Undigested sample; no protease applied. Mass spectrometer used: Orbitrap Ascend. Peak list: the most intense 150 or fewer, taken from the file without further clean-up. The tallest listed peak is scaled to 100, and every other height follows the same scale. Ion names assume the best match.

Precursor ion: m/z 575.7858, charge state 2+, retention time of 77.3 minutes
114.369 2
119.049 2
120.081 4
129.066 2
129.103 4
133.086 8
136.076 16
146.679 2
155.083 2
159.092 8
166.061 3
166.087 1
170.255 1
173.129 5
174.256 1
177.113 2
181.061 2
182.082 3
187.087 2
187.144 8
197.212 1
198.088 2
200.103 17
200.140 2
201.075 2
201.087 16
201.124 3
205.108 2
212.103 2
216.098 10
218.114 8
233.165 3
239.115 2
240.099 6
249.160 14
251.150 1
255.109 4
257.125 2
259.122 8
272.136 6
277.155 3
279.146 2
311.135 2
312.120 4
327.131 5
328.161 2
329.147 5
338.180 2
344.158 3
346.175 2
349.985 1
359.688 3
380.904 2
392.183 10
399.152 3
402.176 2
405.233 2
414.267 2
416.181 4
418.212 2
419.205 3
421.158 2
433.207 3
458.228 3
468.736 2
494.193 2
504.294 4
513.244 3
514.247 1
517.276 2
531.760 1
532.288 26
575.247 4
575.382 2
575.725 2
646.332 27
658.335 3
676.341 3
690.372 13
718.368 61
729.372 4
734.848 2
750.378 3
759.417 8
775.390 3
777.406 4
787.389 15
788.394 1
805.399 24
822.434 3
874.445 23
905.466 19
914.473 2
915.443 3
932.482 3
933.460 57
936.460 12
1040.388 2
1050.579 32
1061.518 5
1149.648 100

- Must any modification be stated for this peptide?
  No modification to report.

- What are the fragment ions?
  218.114 (y2); 346.175 (y3); 433.207 (y4); 272.136 (b2); 419.205 (b3); 532.288 (b4); 718.368 (b5); 359.688 (b5++); 805.399 (b6); 933.460 (b7); 1061.518 (b8); 200.103 (y2-H2O); 201.087 (y2-NH3); 328.161 (y3-H2O); 329.147 (y3-NH3); 416.181 (y4-NH3); 255.109 (b2-NH3); 402.176 (b3-NH3); 787.389 (b6-H2O); 915.443 (b7-H2O); 458.228 (b7-H2O++); 504.294 (a4); 690.372 (a5); 777.406 (a6); 905.466 (a7); 344.158 (int. SQQ); 120.081 (imm F); 159.092 (imm W); 788.394 (b6-H2O M+1)

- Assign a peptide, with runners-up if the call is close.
  1. DRFLWSQQA (99%)
Probable co-eluting peptide: YLDIPNPRY, 2+, precursor 575.80. Ions: 182.082 (y1); 277.155 (b2); 338.180 (y2); 392.183 (b3); 646.332 (y5); 759.417 (y6); 874.445 (y7)